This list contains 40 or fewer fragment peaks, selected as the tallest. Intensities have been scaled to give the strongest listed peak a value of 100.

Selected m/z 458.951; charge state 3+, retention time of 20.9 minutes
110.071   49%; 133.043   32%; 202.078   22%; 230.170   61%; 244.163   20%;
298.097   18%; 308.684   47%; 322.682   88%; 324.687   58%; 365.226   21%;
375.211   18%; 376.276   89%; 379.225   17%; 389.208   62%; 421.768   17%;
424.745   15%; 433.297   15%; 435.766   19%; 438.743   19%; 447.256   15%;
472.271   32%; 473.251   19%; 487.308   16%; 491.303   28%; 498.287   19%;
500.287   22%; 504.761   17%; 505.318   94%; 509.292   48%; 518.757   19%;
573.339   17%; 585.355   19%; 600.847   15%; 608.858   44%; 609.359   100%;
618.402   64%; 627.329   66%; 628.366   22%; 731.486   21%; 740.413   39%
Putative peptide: (tmt)-REEILEK(tmt)
Estimated confidence: very high
Mods: a TMT 6/10/11-plex tag on the N-terminus and a TMT 6/10/11-plex tag on K7 | Elemental formula: C55[13C]8H109N13[15N]2O18 | Monoisotopic mass: 1373.8284 Da | Intensity explained: 43% | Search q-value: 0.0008 | Observed mass: 1373.831 Da
Annotated peaks:
- 230.170: whole tag
- 322.682: b3 2+
- 376.276: y1
- 379.225: b4 2+
- 435.766: b5 2+
- 487.308: y2-H2O
- 498.287: b2-NH3
- 500.287: b6 2+
- 505.318: y2
- 618.402: y3
- 627.329: b3-NH3
- 731.486: y4
- 740.413: b4-NH3

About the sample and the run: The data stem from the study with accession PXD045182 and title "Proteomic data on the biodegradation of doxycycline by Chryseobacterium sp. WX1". The sample under study is from Chryseobacterium sp. P567. A doxycycline-degrading bacterium, Chryseobacterium sp. WX1, was studied to understand the molecular basis of doxycycline degradation. Cells were grown in triplicate in degradation medium with or without doxycycline (50 mg/L) for 24 h, and proteomes were compared by TMT-labelled quantitative proteomics, with the pooled TMT sample fractionated into 14 runs. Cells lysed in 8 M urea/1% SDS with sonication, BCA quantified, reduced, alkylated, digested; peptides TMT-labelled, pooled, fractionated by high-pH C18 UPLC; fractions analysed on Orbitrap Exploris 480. Digestion protease: trypsin. Instrument and fragmentation method: Orbitrap Exploris 480, HCD.